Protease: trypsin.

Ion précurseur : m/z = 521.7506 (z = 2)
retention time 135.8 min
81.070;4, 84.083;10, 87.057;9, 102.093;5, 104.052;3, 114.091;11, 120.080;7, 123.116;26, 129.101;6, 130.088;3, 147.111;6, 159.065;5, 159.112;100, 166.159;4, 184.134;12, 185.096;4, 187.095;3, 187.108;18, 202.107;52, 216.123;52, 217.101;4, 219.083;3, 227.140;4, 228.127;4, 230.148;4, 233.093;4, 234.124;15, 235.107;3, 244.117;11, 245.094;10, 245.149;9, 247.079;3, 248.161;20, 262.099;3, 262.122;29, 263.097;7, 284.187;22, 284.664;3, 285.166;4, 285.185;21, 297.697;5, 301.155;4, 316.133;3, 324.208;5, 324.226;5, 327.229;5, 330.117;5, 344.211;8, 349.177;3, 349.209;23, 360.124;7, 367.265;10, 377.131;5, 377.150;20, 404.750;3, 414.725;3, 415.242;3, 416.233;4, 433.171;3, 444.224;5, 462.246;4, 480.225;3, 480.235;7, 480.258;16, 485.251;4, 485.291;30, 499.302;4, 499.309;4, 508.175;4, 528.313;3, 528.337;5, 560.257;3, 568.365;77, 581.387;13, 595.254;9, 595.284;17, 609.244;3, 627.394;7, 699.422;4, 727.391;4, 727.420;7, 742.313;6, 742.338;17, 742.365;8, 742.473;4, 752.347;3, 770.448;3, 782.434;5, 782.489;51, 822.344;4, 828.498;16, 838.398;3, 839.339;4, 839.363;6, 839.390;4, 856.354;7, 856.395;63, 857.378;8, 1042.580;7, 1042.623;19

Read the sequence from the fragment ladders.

The precursor ion (m/z 521.7506, charge 2+) has a neutral mass of 1041.487 Da.

From the C-terminus, the y series, with water plus one proton (19.018) as its origin:
y1 147.111: +128.093 = K
y2 248.161: +101.050 = T
y3 349.209: +101.048 = T
y4 480.258: +131.049 = M
y5 595.284: +115.026 = D
y6 742.338: +147.054 = F
y7 856.395: +114.057 = N
From the last y ion up to MH+: 186.10 = a gap that fits W, or S + V (order open)

Starting from a proton (1.007), the b series reads from the N-terminus:
b2 187.108: +186.101 = a gap that fits S + V (order open)
b3 301.155: +114.047 = N

The steps fix {186.101}NFDMTTK, where a mass stands for residues that they leave open.

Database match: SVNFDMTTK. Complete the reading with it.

186.101 Da is SV, whose residues add up to 186.100.
Peptide mass: 1041.480 Da (calculated).

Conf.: confident, 99%
Ion assignments: 84.08 (K-17 immonium); 87.06 (N immonium); 104.05 (M immonium); 120.08 (F immonium); 129.10 (y1-18); 130.09 (y1-17); 147.11 (y1); 159.11 (a2); 187.11 (b2); 230.15 (y2-18); 248.16 (y2); 301.16 (b3); 349.21 (y3); 377.15 (NFD internal); 462.25 (y4-18); 480.26 (y4); 595.28 (y5); 742.34 (y6); 838.40 (y7-18); 839.36 (y7-17); 856.40 (y7)